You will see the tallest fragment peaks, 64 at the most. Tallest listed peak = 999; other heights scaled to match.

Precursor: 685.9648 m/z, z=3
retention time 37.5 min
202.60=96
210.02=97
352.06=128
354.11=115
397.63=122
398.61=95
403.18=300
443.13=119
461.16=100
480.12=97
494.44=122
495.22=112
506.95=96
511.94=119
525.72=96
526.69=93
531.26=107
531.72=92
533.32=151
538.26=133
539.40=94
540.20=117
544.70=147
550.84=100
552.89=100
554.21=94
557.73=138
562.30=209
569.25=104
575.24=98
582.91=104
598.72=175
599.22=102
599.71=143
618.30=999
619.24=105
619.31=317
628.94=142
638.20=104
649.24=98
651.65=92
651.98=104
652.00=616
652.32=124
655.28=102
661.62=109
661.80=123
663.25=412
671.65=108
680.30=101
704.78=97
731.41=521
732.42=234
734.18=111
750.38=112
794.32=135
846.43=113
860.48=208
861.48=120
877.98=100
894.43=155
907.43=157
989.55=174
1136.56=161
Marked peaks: 397.63 b(7)^2, 403.18 y(3), 531.26 y(4), 538.26 a(4), 575.24 y(9)^2, 598.72 b(10)^2, 618.30 y(5), 619.24 y(5)+i, 663.25 b(11)^2, 680.30 b(5), 731.41 y(6), 732.42 y(6)+i, 794.32 b(7), 860.48 y(7), 861.48 y(7)+i, 894.43 y(15)^2, 907.43 b(8), 989.55 y(8)
Best candidate: [Carbamidomethyl]-NPC[Carbamidomethyl]HNGGLC[Carbamidomethyl]EEISQEVR
ID confidence: 0.60
Lower-ranked matches: NPC[Carbamidomethyl]H[Carbamidomethyl]NGGLC[Carbamidomethyl]EEISQEVR (prob. 0.10); something unlisted (prob. 0.30)
Too few site-determining ions to place the modification firmly.

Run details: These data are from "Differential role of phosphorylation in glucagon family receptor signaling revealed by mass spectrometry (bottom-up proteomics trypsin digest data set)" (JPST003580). The biological material was derived from Homo sapiens. Sample details: strain: FreeStyle 293-F; material: cells; treatment: vehicle (DMSO); time: 10 min. Peptides were generated by digestion with trypsin. Fragment m/z values are accurate only to about 0.5.